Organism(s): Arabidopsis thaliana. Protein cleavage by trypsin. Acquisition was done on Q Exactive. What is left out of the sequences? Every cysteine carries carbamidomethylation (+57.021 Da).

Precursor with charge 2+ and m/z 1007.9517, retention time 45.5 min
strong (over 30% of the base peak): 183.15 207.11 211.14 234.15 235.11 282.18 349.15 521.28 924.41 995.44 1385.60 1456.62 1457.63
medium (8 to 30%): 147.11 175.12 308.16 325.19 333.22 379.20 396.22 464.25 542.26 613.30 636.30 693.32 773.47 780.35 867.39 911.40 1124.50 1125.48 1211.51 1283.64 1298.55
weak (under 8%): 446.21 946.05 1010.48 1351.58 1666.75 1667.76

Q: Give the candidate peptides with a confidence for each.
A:
  YANPLASSSEAGSSGN(deam)GMVSK: 0.99

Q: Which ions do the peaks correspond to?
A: 147.11: y1; 234.15: y2; 333.22: y3; 464.25: y4; 521.28: y5; 636.30: y6; 693.32: y7; 780.35: y8; 867.39: y9; 924.41: y10; 995.44: y11; 1124.50: y12; 1211.51: y13; 1298.55: y14; 1385.60: y15; 1456.62: y16; 1666.75: y18; 235.11: b2; 349.15: b3; 446.21: b4; 542.26: b5-NH3; 613.30: b6-NH3; 207.11: a2; 183.15: int. PL-CO; 211.14: int. PL; 282.18: int. PLA; 325.19: int. NPL; 396.22: int. ANPL; 1457.63: y16+i; 1667.76: y18+i

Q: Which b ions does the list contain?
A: b2, b3 and b4.

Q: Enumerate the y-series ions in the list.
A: y1, y2, y3, y4, y5, y6, y7, y8, y9, y10, y11, y12, y13, y14, y15, y16 and y18.